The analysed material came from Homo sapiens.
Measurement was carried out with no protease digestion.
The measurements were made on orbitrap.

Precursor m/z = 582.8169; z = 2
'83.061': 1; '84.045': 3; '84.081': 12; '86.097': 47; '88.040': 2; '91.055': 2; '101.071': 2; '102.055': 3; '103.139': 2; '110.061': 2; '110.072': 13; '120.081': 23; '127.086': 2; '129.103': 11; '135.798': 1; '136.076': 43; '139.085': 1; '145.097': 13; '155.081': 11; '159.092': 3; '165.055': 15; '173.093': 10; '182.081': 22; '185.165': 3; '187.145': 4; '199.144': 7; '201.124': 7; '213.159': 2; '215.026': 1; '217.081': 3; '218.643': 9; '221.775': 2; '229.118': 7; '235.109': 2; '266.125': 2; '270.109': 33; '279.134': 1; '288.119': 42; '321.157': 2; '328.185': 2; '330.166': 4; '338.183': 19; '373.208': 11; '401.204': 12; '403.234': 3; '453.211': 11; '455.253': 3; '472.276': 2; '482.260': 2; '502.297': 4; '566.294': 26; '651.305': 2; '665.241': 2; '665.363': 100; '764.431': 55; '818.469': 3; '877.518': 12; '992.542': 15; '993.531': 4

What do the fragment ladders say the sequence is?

For precursor m/z 582.8169 and charge 2+: neutral mass 1163.619 Da.

Starting from water plus a proton (19.018), the y series reads from the C-terminus:
y1 182.081: +163.063 = Y
y2 338.183: +156.102 = R
y3 453.211: +115.028 = D
y4 566.294: +113.083 = L/I
y5 665.363: +99.069 = V
y6 764.431: +99.068 = V
y7 877.518: +113.087 = L/I
y8 992.542: +115.024 = D
Step from the last y ion to MH+: 172.08 = perhaps A + T (order unknown)

b ions in order from the N-terminus, measured from a proton (1.007):
b2 173.093: +172.086 = perhaps A + T (order unknown)
b3 288.119: +115.026 = D
b4 401.204: +113.085 = L/I

Putting the steps together: (172.086 Da)DLVVLDRY. This is not a full sequence. Mass does not tell L from I, so L stands for either.

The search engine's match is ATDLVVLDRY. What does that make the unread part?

AT weighs 172.085, for the gap of 172.086.
Whole peptide: calculated 1163.619 Da, measured 1163.619.

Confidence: confident
Peaks accounted for:
- y5+, 665.36
- y6+, 764.43
- imm. L/I, 86.10
- imm. Y, 136.08
- b3+, 288.12
- b3-H2O+, 270.11
- y4+, 566.29
- y1+, 182.08
- y2+, 338.18
- y8+, 992.54
- a2+, 145.10
- y7+, 877.52
- b4+, 401.20
- b2-H2O+, 155.08
- a4+, 373.21
- y3+, 453.21
- b2+, 173.09
- DL internal, 229.12
- DL-CO internal, 201.12
- VV internal, 199.14
- TDL internal, 330.17
- TD internal, 217.08
- LV-CO internal, 185.17
- DLV internal, 328.19
- imm. D, 88.04
- b5-H2O+, 482.26
- LV internal, 213.16
- y2-NH3+, 321.16